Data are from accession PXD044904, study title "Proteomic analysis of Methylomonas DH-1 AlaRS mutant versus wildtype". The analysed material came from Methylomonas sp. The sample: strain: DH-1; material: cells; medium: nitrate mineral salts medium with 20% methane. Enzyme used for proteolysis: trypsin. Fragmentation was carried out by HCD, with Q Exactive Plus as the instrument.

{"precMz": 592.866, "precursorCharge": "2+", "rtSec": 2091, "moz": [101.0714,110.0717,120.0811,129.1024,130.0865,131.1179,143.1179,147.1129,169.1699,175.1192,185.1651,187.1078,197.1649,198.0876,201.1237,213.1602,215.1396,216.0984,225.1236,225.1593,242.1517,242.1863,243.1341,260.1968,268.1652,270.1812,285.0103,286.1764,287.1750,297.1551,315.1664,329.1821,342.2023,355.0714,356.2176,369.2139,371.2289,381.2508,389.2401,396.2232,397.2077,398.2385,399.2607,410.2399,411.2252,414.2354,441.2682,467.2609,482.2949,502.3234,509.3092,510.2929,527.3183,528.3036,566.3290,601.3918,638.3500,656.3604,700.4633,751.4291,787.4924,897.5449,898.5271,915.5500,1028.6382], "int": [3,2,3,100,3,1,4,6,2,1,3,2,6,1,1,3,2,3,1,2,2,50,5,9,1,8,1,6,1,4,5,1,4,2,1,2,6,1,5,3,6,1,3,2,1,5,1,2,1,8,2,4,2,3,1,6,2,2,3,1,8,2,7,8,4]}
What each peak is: 147.1129 -> y1, 260.1968 -> y2, 389.2401 -> y3, 502.3234 -> y4, 601.3918 -> y5, 700.4633 -> y6, 787.4924 -> y7, 915.5500 -> y8, 1028.6382 -> y9, 270.1812 -> b2, 398.2385 -> b3, 130.0865 -> y1-NH3, 371.2289 -> y3-H2O, 897.5449 -> y8-H2O, 898.5271 -> y8-NH3, 467.2609 -> b4-H2O, 566.3290 -> b5-H2O, 129.1024 -> a1, 242.1863 -> a2, 185.1651 -> VI-CO internal, 187.1078 -> SV internal, 198.0876 -> QS-H2O internal, 213.1602 -> VI internal, 215.1396 -> IE-CO internal, 216.0984 -> QS internal, 225.1236 -> IE-H2O internal, 242.1517 -> LQ internal, 243.1341 -> IE internal, 268.1652 -> SVV-H2O internal, 286.1764 -> SVV internal, 297.1551 -> QSV-H2O internal, 315.1664 -> QSV internal, 329.1821 -> LQS internal, 342.2023 -> VIE internal, 356.2176 -> IEL internal, 399.2607 -> SVVI internal, 414.2354 -> QSVV internal, 441.2682 -> VVIE internal, 101.0714 -> imm Q
Shortlist:
1. (+57.02)-VLQSVVIELK (90%)
Modifications: carbamidomethylation on the N-terminus
Elemental formula: C54H97N13O16
Calculated monoisotopic mass: 1183.7176 Da
Bonds covered: 9 of 9
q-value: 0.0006
Protein: Na(+)-translocating NADH-quinone reductase subunit A (nqrA, A0AA91I650)
Location: 87-96
Residues whose order the peaks leave open: none